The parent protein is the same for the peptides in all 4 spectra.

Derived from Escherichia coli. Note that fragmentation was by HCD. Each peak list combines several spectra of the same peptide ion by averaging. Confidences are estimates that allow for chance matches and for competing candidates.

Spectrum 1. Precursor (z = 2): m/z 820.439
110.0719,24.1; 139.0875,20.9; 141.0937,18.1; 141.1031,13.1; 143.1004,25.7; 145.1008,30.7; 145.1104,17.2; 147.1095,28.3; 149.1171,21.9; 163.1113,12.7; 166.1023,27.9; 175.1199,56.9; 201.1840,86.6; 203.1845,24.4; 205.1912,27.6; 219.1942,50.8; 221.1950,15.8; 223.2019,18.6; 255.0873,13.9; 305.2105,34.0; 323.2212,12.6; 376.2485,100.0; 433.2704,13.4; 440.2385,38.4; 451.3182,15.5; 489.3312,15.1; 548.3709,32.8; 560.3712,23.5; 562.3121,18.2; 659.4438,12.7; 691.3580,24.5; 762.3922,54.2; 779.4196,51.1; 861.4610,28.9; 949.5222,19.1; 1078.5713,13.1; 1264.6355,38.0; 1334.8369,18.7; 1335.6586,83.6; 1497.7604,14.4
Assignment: [iTRAQ8plex]-AGEEAVPLEAGHR
Match probability: 99%
Fragment assignments: 110.0719 is imm(H); 175.1199 is y1; 305.2105 is whole tag; 376.2485 is b1; 433.2704 is b2; 440.2385 is y4; 562.3121 is b3; 691.3580 is b4; 762.3922 is b5; 779.4196 is y7; 861.4610 is b6; 949.5222 is y9; 1078.5713 is y10; 1264.6355 is y12

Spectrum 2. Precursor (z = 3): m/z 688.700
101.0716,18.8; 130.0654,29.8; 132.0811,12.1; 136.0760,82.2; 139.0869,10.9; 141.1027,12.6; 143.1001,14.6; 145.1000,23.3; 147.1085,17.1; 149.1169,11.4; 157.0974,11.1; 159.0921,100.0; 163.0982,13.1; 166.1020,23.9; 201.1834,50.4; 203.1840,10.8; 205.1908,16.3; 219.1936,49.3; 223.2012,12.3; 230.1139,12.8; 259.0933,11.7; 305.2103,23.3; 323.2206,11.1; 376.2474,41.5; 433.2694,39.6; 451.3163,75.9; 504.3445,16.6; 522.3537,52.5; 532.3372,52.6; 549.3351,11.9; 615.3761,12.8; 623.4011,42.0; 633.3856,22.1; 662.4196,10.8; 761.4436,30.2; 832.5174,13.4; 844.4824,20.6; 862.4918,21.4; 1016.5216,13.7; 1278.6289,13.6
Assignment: [iTRAQ8plex]-AGVTQTWDDYTAK[iTRAQ8plex]
Match probability: 99%
Fragment assignments: 101.0716 is imm(Q); 136.0760 is imm(Y); 157.0974 is int. GV; 159.0921 is imm(W); 230.1139 is int. TQ; 305.2103 is whole tag; 376.2474 is b1; 433.2694 is b2; 451.3163 is y1; 504.3445 is a3; 522.3537 is y2; 532.3372 is b3; 615.3761 is b4-H2O; 623.4011 is y3; 633.3856 is b4; 761.4436 is b5; 844.4824 is b6-H2O; 862.4918 is b6; 1016.5216 is y6; 1278.6289 is b9

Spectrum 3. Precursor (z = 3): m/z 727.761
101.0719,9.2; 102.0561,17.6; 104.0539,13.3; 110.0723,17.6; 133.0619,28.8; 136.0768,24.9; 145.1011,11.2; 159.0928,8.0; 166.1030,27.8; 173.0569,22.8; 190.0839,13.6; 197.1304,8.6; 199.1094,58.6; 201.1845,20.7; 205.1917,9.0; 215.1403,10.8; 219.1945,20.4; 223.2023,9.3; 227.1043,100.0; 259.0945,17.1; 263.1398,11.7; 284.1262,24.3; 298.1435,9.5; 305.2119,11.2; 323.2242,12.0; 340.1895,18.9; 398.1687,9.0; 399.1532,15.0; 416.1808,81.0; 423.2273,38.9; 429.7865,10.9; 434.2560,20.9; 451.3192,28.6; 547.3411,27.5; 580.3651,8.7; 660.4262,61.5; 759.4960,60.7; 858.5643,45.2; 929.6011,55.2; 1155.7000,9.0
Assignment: [iTRAQ8plex]-ELLVVAPELTIIGLPEGN
Match probability: 99%
Fragment assignments: 102.0561 is imm(E); 133.0619 is y1; 173.0569 is y2-NH3; 190.0839 is y2; 197.1304 is int. LT-H2O; 199.1094 is int. PE-CO; 215.1403 is int. LT; 227.1043 is int. PE; 284.1262 is int. PEG; 298.1435 is int. APE; 305.2119 is whole tag; 340.1895 is int. PEL; 398.1687 is y4-H2O; 399.1532 is y4-NH3; 416.1808 is y4; 434.2560 is b1; 547.3411 is b2; 660.4262 is b3; 759.4960 is b4; 858.5643 is b5; 929.6011 is b6; 1155.7000 is b8

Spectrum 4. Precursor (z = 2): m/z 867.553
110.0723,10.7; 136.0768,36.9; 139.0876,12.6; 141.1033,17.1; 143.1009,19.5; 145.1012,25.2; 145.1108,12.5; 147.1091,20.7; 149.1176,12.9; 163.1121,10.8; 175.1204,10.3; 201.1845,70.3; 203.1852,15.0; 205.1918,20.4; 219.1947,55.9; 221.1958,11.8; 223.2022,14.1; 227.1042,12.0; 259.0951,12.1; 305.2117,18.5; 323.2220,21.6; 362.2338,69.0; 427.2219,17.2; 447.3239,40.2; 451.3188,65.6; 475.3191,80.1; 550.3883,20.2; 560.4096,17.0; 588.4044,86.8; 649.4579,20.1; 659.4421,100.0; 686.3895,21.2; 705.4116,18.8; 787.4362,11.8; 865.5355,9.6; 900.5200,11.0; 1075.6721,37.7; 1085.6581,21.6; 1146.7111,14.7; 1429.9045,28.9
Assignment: [iTRAQ8plex]-GLLAPITDVVK[iTRAQ8plex]
Match probability: 99%
Fragment assignments: 305.2117 is whole tag; 362.2338 is b1; 427.2219 is int. PITD; 447.3239 is a2; 451.3188 is y1; 475.3191 is b2; 550.3883 is y2; 560.4096 is a3; 588.4044 is b3; 649.4579 is y3; 659.4421 is b4; 865.5355 is y5; 1075.6721 is y7; 1085.6581 is b8; 1146.7111 is y8

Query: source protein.
Peptidase E (pepE, P0A7C6).

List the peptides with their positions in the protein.
AGVTQTWDDYTAK (40-52), GLLAPITDVVK (101-111), ELLVVAPELTIIGLPEGN (177-194), AGEEAVPLEAGHR (216-228).

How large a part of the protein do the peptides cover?
Together they cover 55 out of 229 residues (24%).